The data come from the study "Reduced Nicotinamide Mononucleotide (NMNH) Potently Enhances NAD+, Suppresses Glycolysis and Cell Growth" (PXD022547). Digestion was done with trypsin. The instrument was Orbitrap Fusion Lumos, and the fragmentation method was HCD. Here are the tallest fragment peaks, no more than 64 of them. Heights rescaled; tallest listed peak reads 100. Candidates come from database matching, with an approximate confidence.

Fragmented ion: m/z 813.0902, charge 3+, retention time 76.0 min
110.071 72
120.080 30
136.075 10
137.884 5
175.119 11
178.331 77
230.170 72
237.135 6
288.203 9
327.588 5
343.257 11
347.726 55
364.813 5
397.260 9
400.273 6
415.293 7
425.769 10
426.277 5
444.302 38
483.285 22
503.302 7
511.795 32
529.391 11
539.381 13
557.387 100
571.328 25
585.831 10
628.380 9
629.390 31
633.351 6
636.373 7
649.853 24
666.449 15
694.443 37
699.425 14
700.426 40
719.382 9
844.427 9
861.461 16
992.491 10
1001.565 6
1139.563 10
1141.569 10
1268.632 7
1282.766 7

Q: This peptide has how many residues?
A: Length: 17 residues.

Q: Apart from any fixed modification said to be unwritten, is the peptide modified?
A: Yes, it has a TMT 6/10/11-plex tag on the N-terminus and a TMT 6/10/11-plex tag on K13.

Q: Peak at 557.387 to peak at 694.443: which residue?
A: Observed difference: 137.056. Matching residue: histidine (H). Residue mass: 137.059.

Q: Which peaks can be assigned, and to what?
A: 110.07 [imm H]; 120.08 [imm F]; 230.17 [tag ion]; 237.14 [int. HV]; 343.26 [b1]; 347.73 [b4^2]; 397.26 [b5^2]; 425.77 [b6^2]; 444.30 [b2]; 483.29 [b7^2]; 511.80 [b8^2]; 529.39 [a3]; 539.38 [b3-H2O]; 557.39 [b3]; 636.37 [int. FMK(+229.16)]; 649.85 [b10^2]; 666.45 [a4]; 694.44 [b4]; 844.43 [y5-NH3]; 861.46 [y5]; 992.49 [y6]; 1139.56 [y7]

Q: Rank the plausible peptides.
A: (+229.16)-LTLHVGDGFEFMK(+229.16)QNQD
How sure: 99%

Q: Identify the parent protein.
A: Spermidine synthase (SRM, P19623), residues 149 to 165.

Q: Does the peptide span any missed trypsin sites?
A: n = 1; after K13.

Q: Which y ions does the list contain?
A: y5, y6 and y7.

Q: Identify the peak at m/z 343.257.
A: The annotation at m/z 343.257 is b1, which stands for the first residue (L), charge 1+.